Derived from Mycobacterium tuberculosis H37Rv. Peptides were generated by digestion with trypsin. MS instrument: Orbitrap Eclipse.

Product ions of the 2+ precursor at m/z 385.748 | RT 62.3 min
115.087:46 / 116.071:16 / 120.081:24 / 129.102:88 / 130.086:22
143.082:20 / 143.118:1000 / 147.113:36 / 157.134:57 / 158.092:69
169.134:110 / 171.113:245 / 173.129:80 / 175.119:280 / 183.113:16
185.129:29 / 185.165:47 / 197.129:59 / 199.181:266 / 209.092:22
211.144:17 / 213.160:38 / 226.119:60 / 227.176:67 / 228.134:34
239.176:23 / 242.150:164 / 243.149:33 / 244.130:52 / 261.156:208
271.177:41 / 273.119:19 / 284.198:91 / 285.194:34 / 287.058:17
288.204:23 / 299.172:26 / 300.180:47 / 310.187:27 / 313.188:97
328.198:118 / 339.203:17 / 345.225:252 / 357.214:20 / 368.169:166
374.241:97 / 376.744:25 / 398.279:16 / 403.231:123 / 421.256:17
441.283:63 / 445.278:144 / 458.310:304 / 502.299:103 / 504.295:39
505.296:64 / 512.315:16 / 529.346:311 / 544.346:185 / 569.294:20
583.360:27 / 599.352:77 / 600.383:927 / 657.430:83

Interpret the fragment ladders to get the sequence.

Precursor m/z 385.748, charge 2+, neutral mass 769.481 Da.

The y-ion series, read from the C-terminus, with a start of 19.018 (water plus a proton):
y1 175.119: +156.101 = R
y2 288.204: +113.085 = L/I
y3 345.225: +57.021 = G
y4 458.310: +113.085 = L/I
y5 529.346: +71.036 = A
y6 600.383: +71.037 = A
MH+ minus the last y ion: 170.11 = possibly A + V, or G + L/I (order not shown)

b ladder as read from the N-terminus, with a proton (1.007) as the base:
b2 171.113: +170.106 = possibly A + V, or G + L/I (order not shown)
b3 242.150: +71.037 = A
b4 313.188: +71.038 = A

That gives <gap 170.106>AALGLR; these steps do not settle the rest. Any L could be I.

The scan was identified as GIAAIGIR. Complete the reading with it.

The gap of 170.106 is GI, calculated 170.106.
The whole peptide comes to 769.481 Da, against 769.481 measured.

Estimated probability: 99%
Explained peaks: y1 = 175.12, y2 = 288.20, y3 = 345.23, y4 = 458.31, y5 = 529.35, y6 = 600.38, b2 = 171.11, b3 = 242.15, b4 = 313.19, y1-NH3 = 158.09, y2-NH3 = 271.18, y3-NH3 = 328.20, y4-NH3 = 441.28, y5-NH3 = 512.32, y6-NH3 = 583.36, a2 = 143.12, a4 = 285.19, parent-H2O++ = 376.74, internal-AA-CO = 115.09, internal-AA = 143.08, internal-IA-CO = 157.13, internal-IA = 185.13, internal-IGI = 284.20